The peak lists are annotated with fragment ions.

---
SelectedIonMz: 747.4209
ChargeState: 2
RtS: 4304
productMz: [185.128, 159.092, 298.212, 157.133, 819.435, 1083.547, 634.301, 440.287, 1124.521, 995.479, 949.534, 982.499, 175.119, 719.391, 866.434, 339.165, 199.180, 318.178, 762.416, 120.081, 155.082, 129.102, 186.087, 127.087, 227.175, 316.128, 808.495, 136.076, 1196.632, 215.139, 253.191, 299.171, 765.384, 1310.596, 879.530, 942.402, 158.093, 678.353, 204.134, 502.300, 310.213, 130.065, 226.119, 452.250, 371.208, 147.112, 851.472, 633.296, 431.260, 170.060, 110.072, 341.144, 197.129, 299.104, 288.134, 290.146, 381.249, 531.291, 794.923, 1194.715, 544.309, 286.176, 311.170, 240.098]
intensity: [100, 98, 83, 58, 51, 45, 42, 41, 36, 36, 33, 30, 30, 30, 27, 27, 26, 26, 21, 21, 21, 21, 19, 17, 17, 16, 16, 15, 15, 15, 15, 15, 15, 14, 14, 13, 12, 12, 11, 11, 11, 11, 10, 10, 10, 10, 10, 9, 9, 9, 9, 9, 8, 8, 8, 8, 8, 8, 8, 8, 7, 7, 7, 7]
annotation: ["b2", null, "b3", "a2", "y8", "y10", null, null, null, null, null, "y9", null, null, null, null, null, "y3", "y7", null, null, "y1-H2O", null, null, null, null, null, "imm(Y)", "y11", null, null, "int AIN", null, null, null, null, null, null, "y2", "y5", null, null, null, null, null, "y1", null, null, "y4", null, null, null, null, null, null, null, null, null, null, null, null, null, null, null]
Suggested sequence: ALLITYGPYAINGK
Reliability: secure, 99%
Modified residues: none
Mass error: -1.1 ppm
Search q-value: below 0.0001
Residues the ladder does not order: A1-L2, P8-Y9
Likely co-fragmented peptide: ALWEETSFQLDR (2+), giving y1 175.119, y2 290.146, b3 371.208, y4 531.291, y5 678.353, y6 765.384, y7 866.434, y8 995.479, y9 1124.521, y10 1310.596

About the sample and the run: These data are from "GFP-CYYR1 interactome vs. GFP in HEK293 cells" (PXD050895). Taxonomy: Homo sapiens. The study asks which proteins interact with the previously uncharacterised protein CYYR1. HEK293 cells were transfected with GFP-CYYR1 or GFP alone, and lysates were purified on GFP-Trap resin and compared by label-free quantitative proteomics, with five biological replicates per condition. Recorded for this sample: strain: HEK293; material: cell lysate; extract: GFP-Trap affinity pull-down. Digestion was done with trypsin. The peptide ions were fragmented by HCD; the mass spectrometer was Q Exactive HF-X.